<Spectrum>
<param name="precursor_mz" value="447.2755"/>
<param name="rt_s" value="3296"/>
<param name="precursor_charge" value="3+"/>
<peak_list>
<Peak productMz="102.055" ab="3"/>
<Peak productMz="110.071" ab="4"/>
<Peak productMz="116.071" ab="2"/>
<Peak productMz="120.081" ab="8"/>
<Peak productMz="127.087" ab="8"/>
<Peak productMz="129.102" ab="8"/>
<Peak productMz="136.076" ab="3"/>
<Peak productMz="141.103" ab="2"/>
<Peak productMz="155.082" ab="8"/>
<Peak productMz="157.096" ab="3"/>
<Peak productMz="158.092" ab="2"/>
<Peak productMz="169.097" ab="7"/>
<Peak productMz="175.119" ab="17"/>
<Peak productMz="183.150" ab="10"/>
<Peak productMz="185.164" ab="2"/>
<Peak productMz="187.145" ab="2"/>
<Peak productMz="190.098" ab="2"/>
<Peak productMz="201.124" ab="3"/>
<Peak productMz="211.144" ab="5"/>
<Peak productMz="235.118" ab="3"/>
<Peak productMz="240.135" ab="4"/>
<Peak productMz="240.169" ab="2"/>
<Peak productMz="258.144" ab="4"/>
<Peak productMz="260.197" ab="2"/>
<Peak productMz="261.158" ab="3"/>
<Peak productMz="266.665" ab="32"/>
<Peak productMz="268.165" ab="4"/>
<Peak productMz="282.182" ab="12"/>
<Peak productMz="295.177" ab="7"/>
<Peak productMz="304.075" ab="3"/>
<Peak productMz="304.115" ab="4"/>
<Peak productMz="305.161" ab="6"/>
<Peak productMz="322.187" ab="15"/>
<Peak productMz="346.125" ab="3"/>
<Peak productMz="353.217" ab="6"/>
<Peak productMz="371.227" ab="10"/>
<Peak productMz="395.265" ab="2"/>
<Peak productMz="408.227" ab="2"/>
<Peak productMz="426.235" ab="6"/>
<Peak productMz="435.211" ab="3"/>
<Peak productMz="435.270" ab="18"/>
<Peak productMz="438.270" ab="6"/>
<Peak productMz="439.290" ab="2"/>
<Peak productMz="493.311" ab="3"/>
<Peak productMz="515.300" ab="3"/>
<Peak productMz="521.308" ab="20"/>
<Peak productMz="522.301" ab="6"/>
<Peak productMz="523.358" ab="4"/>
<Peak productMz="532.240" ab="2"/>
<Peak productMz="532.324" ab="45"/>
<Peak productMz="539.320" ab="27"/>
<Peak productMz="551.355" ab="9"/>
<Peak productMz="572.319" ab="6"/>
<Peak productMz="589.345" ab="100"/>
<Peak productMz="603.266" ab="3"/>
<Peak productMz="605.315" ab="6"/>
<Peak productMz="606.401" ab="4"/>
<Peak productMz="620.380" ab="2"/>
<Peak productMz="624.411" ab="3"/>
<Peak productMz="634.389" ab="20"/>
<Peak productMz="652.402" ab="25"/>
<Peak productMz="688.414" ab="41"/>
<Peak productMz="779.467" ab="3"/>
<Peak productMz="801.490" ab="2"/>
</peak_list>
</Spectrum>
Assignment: EKLPAIVGPIFR, high
Monoisotopic mass: 1338.8024 Da; Precursor mass error: +1.7 ppm; Share of listed intensity explained: 84%; Backbone bonds with an ion: 9 of 11; Precursor neutral mass: 1338.805 Da
Matched peaks:
- 589.35: y5
- 532.32: y4
- 688.41: y6
- 266.67: y4++
- 539.32: b5
- 652.40: b6
- 521.31: b5-H2O
- 634.39: b6-H2O
- 435.27: y3
- 175.12: y1
- 322.19: y2
- 282.18: internal LPA
- 183.15: internal LP-CO
- 371.23: b3
- 120.08: Imm-F
- 129.10: internal VG-CO
- 127.09: internal GP-CO
- 155.08: internal GP
- 169.10: internal PA
- 295.18: y5++
- 305.16: y2-NH3
- 438.27: internal PAIVG
- 353.22: b3-H2O
- 572.32: y5-NH3
- 211.14: internal LP
- 240.14: b2-H2O
- 258.14: b2
- 268.17: internal GPI
- 624.41: a6
- 102.06: a1
- 515.30: y4-NH3
- 261.16: b5-H2O++
- 157.10: internal VG
- 141.10: internal PA-CO
- 395.27: internal LPAI
- 158.09: y1-NH3
- 801.49: y7

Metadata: In terms of species, the sample is from Maribacter sp. MAR_2009_72. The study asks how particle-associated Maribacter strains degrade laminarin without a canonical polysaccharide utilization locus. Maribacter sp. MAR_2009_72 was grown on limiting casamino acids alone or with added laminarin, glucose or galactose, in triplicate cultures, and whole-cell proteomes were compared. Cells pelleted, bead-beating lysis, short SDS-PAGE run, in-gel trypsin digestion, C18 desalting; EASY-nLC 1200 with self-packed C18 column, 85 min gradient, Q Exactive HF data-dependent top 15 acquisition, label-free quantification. Sample conditions: strain: MAR_2009_72 (DSM 29384); material: cells; medium: HaHa_100V with 0.3 g/L casamino acids; treatment: galactose; dose: 2 g/L; time: harvest at OD600 0.25. enzyme=trypsin. Fragmentation: HCD; instrument: Q Exactive HF.